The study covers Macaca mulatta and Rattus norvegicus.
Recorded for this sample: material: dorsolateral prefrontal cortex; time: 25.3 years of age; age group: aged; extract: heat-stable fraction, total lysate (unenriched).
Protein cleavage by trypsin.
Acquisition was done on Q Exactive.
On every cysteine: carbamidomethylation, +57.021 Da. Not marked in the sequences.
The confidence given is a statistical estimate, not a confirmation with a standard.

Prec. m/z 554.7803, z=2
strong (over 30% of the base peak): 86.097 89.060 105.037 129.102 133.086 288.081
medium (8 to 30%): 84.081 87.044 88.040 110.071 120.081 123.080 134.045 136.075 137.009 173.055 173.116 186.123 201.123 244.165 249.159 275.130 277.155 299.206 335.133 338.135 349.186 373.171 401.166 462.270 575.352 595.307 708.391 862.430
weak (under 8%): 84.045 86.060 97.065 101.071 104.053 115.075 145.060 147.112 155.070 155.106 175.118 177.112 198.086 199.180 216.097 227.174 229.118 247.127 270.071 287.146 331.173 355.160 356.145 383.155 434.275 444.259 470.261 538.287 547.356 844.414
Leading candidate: DGDILGKYLD
Probability correct: 0.50
Also possible: DGDILGKYID (0.50)
Precursor neutral mass: 1107.546 Da
Matched peaks, assuming the first: 84.081 is imm K-NH3; 86.097 is imm L/I; 88.040 is a(1); 134.045 is y(1); 136.075 is imm Y; 145.060 is a(2); 173.055 is b(2); 229.118 is y(2)-H2O; 247.127 is y(2); 270.071 is b(3)-H2O; 288.081 is b(3); 299.206 is int LGK; 349.186 is int GKY; 373.171 is a(4); 383.155 is b(4)-H2O; 401.166 is b(4); 462.270 is int LGKY; 538.287 is y(4); 595.307 is y(5); 708.391 is y(6); 844.414 is b(8)-H2O; 862.430 is b(8)